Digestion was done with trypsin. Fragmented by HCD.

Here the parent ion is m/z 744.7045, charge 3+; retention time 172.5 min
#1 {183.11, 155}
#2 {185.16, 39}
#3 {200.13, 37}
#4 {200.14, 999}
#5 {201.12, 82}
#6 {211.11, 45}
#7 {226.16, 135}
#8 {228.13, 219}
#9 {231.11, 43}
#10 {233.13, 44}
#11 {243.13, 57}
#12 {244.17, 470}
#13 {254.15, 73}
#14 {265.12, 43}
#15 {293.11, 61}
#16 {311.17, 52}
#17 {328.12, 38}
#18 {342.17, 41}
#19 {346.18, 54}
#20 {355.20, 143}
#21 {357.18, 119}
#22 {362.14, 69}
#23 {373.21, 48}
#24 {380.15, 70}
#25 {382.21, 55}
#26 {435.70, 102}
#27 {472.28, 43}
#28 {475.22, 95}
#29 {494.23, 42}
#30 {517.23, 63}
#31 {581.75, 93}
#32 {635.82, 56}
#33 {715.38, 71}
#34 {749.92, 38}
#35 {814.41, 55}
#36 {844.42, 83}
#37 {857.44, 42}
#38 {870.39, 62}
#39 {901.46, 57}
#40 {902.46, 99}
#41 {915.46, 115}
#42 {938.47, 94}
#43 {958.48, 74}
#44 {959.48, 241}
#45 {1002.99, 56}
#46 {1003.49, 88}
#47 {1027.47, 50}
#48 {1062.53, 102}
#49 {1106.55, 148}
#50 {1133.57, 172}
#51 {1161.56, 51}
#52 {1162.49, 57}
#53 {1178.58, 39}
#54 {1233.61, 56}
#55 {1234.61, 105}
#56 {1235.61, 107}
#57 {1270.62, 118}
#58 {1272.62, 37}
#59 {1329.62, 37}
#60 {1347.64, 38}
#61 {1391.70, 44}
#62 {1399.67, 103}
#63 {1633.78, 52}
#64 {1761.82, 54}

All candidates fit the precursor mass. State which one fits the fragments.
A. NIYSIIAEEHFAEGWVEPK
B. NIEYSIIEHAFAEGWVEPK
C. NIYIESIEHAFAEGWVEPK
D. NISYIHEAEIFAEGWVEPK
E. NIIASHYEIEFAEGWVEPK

Choose B, NIEYSIIEHAFAEGWVEPK. Matched b and y ions: 9 for A, 15 for B, 13 for C, 10 for D and 9 for E.

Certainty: 0.99
Ion assignments:
int(SI-H2O)	183.11
a2	200.14
int(SI)	201.12
b2-NH3	211.11
y2-H2O	226.16
b2	228.13
int(IE)	243.13
y2	244.17
int(EY-CO)	265.12
int(EY)	293.11
y3-H2O	355.20
b3	357.18
int(EYS-H2O)	362.14
y3	373.21
int(EYS)	380.15
y4	472.28
y11++	635.82
y6	715.38
y7	844.42
y8	915.46
y16++	938.47
y17++	1002.99
y17++ M+1	1003.49
y9	1062.53
y10	1133.57
y11	1270.62
y12	1399.67